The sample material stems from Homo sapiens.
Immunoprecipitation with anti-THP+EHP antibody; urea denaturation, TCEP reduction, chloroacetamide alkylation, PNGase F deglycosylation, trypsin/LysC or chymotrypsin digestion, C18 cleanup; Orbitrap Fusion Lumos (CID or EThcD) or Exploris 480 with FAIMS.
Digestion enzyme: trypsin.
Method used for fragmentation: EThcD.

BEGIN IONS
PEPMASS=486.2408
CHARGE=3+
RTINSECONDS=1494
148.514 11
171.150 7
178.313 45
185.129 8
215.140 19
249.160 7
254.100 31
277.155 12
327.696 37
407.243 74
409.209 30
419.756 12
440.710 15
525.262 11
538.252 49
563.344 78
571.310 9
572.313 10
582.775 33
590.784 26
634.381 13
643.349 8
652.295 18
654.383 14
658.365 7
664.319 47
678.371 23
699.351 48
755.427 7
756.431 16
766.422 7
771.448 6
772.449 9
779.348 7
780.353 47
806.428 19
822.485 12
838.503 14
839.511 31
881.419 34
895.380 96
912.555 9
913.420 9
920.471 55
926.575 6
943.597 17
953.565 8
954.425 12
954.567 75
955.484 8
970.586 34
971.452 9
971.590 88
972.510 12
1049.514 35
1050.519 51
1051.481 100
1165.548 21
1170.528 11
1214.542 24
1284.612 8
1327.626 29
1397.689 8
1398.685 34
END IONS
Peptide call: YIDENQDRYIK
Confidence: very strong
Mods: none
Formula: C64H97N17O22
Error: +0.8 ppm
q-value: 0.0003
Observed mass: 1455.701 Da
Peak identities: a2 at 249.160 | b2 at 277.155 | z3 at 407.243 | c3 at 409.209 | z8 2+ at 525.262 | c4 at 538.252 | z4 at 563.344 | z9 2+ at 582.775 | y9 2+ at 590.784 | c5 at 652.295 | c10 2+ at 664.319 | z5 at 678.371 | c6-H at 779.348 | c6 at 780.353 | z6 at 806.428 | c7 at 895.380 | z7 at 920.471 | z8 at 1049.514 | z8+H at 1050.519 | c8 at 1051.481 | z9+H at 1165.548 | c9 at 1214.542 | c10 at 1327.626